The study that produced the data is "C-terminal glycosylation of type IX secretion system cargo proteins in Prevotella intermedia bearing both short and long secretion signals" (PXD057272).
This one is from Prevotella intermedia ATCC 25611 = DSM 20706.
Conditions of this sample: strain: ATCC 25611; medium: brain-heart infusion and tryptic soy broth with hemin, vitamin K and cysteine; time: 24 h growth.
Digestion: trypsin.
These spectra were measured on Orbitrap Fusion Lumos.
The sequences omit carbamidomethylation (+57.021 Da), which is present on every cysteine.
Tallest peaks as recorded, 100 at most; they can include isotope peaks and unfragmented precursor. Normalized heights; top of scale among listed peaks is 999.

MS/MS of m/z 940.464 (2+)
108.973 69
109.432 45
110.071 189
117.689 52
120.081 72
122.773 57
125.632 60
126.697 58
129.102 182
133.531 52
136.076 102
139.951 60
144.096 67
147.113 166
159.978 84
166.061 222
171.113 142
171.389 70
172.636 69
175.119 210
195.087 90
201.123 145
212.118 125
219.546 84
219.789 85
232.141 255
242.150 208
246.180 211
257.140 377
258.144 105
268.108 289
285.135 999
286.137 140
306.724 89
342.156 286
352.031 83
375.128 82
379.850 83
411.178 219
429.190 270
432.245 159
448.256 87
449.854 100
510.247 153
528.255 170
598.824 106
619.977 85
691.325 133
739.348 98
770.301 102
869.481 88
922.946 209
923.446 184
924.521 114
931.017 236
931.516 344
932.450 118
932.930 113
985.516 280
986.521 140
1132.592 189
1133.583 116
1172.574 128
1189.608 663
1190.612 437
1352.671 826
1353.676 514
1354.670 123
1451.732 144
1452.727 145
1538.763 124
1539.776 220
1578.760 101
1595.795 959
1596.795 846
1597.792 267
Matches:
1. FHGSVYGFGNNQNLIGR (near certain, 99%)
Calculated mass: 1878.9125 Da | Backbone bonds with an ion: 9 of 16 | Precursor neutral mass: 1878.913 Da | Order taken from the database: F1-H2, G9-I15
Peaks accounted for:
y1	175.119
y2	232.141
y9	985.516
y10	1132.592
y11	1189.608
y12	1352.671
y13	1451.732
y14	1538.763
y15	1595.795
b2	285.135
b3	342.156
b4	429.190
b5	528.255
b6	691.325
y11-NH3	1172.574
y15-NH3	1578.760
b4-H2O	411.178
b5-H2O	510.247
a2	257.140
int. IG	171.113
int. HG	195.087
imm. H	110.071
imm. F	120.081
imm. Y	136.076
a2 M+1	258.144
b2 M+1	286.137
y9 M+1	986.521
y11 M+1	1190.612
y12 M+1	1353.676
y12 M+2	1354.670
y13 M+1	1452.727
y14 M+1	1539.776
y15 M+1	1596.795
y15 M+2	1597.792